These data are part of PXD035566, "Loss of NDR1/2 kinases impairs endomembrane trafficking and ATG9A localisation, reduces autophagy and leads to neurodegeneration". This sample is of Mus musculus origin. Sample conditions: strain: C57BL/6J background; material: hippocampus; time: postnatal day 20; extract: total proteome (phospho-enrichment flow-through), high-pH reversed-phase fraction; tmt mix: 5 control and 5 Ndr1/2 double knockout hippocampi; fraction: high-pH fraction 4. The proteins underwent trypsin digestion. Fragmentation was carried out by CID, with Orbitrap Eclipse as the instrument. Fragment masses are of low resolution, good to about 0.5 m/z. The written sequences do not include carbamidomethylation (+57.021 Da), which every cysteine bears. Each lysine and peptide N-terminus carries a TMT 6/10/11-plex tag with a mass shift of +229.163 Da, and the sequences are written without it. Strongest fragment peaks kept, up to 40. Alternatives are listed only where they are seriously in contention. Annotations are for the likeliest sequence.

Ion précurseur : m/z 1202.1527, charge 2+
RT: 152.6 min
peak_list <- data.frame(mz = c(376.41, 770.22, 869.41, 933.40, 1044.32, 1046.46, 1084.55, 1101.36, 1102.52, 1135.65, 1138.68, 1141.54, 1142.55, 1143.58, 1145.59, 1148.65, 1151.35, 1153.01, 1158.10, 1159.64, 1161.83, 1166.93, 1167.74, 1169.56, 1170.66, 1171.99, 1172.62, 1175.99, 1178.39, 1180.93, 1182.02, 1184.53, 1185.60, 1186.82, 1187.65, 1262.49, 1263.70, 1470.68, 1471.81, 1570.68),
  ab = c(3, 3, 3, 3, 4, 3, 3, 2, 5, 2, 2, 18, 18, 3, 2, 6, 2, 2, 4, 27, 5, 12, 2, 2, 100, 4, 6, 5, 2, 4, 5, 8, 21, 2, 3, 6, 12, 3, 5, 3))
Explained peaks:
- 1141.54: y10
- 1470.68: y13 +TLD
- 933.40: b6
- 1262.49: b9 +TLD
Assignment: M(+15.99)SELQVTLDPVQLESSLLR - weak